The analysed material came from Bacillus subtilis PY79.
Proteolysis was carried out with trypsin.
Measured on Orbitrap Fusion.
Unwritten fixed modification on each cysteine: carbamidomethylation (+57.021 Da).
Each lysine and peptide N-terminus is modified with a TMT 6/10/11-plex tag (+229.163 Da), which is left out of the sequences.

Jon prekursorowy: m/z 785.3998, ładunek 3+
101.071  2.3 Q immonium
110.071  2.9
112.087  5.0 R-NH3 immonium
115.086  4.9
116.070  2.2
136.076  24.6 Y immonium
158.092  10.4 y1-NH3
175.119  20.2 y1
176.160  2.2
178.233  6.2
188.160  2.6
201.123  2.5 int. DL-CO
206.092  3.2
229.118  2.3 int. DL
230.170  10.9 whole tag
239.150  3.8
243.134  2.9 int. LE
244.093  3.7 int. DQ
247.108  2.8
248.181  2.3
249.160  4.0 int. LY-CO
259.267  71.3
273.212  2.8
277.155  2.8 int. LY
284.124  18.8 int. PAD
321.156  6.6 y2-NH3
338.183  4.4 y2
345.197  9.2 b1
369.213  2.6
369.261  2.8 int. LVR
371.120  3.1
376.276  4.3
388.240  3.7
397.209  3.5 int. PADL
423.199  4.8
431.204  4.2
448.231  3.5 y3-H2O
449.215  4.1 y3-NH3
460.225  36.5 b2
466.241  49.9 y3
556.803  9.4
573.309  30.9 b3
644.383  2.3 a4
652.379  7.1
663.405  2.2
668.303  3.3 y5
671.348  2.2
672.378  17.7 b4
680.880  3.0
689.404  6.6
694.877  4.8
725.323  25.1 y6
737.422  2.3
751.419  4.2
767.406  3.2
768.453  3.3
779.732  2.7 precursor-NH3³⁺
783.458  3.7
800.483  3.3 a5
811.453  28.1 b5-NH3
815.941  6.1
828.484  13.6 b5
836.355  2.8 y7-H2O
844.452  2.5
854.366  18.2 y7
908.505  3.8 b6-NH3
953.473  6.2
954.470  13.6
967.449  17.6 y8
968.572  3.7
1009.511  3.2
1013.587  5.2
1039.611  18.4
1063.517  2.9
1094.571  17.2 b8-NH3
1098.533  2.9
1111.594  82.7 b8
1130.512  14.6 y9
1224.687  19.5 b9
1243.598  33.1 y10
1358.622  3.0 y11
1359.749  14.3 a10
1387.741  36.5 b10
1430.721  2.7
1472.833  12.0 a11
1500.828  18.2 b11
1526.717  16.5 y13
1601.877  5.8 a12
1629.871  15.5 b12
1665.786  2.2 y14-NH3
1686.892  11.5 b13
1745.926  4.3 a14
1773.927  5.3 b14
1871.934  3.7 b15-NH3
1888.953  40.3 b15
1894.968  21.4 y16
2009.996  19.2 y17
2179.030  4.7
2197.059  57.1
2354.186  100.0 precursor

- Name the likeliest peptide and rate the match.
  DDLVRPADLYLEGSDQYR
Est. probability: 0.99

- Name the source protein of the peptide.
  Isoleucine--tRNA ligase (ileS, Q45477), residues 542 to 559.

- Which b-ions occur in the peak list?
  b1, b2, b3, b4, b5, b8, b9, b10, b11, b12, b13, b14 and b15.